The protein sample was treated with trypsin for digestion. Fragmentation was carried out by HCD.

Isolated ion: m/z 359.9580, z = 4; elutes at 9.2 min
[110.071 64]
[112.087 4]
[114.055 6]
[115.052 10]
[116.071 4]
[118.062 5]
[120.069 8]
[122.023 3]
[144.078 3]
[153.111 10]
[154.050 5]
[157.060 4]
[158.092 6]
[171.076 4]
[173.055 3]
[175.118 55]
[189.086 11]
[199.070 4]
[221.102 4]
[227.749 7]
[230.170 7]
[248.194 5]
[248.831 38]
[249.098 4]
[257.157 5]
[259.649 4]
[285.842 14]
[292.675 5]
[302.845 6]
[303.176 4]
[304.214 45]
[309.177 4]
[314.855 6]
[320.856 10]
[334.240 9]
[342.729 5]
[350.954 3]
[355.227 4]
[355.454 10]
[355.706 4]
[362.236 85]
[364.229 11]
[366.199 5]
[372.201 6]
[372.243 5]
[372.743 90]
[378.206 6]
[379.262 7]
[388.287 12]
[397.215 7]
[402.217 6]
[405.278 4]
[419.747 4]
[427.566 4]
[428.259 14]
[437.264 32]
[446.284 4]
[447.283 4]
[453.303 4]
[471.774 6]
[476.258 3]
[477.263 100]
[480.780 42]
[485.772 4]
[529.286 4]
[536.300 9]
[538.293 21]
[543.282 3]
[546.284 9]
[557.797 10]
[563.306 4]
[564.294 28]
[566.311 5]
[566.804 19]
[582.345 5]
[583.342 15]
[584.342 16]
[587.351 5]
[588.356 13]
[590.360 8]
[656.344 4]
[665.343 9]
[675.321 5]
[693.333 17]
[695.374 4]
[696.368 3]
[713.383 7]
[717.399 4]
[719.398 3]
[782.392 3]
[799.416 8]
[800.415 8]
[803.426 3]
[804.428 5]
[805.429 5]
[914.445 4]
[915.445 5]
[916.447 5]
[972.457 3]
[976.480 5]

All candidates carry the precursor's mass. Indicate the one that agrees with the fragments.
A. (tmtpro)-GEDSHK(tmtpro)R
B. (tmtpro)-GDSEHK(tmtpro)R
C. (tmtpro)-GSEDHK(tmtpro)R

Best fit: B

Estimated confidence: firm
Annotated peaks:
- y1+, 175.118
- y2++, 304.214
- y3++, 372.743
- y3+++, 248.831
- y4++, 437.264
- y5++, 480.780
- y5+++, 320.856
- y6++, 538.293
- b1+, 362.236
- b2+, 477.263
- b3+, 564.294
- b4+, 693.333
- y1-NH3+, 158.092
- y3-NH3++, 364.229
- y4-H2O++, 428.259
- y5-H2O++, 471.774
- y6-H2O++, 529.286
- b3-H2O+, 546.284
- b4-H2O+, 675.321
- a1+, 334.240
- a3+, 536.300
- a4+, 665.343
- prec-H2O++++, 355.454
- immonium H, 110.071
- immonium R-NH3, 112.087
- prec-H2O++++ isotope, 355.706